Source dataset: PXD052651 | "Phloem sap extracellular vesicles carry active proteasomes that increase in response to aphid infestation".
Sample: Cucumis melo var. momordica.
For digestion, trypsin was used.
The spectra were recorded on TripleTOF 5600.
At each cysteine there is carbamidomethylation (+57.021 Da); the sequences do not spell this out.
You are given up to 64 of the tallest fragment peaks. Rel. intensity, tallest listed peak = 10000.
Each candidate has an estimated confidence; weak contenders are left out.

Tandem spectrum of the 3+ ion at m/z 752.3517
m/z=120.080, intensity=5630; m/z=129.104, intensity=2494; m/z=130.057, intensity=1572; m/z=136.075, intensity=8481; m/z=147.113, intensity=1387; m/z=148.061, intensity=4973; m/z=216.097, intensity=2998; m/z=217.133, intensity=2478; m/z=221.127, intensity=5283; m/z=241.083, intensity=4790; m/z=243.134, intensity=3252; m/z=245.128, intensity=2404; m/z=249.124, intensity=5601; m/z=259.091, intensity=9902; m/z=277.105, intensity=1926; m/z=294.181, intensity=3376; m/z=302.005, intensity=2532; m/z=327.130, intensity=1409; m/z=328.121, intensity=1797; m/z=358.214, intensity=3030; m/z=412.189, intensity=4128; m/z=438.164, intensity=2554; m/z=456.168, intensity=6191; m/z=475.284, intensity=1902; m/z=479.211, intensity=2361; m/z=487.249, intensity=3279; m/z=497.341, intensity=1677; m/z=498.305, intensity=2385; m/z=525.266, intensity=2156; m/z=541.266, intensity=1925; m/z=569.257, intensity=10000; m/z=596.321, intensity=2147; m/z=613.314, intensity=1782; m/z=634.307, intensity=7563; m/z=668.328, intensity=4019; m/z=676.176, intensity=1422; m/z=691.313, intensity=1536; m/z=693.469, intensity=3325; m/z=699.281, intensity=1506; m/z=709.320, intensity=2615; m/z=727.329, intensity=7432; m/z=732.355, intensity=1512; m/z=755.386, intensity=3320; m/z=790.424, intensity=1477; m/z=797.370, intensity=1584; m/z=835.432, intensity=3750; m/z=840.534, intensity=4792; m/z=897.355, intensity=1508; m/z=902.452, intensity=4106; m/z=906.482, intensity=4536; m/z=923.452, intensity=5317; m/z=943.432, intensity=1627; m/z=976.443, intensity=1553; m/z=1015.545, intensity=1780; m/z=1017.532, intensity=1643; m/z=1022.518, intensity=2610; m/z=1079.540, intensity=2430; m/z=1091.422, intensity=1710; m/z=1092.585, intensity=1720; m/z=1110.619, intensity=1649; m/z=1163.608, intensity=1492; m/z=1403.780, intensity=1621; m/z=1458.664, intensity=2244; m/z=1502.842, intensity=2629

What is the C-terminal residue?
Residue: glutamate (E).

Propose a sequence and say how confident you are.
TFYLSDPVVGYTDYPFLEE
Confidence: 99%

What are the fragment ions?
120.080 [imm. F], 136.075 [imm. Y], 148.061 [y1], 221.127 [a2], 249.124 [b2], 259.091 [y2-H2O], 277.105 [y2], 358.214 [int PFL], 412.189 [b3], 479.211 [int YLSD], 525.266 [b4], 634.307 [y5], 709.320 [b6-H2O], 727.329 [b6], 797.370 [y6], 923.452 [b8], 1022.518 [b9], 1079.540 [b10], 1458.664 [b13]

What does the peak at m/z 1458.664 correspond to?
m/z 1458.664 represents b13, namely the first 13 residues (TFYLSDPVVGYTD), charge 1+.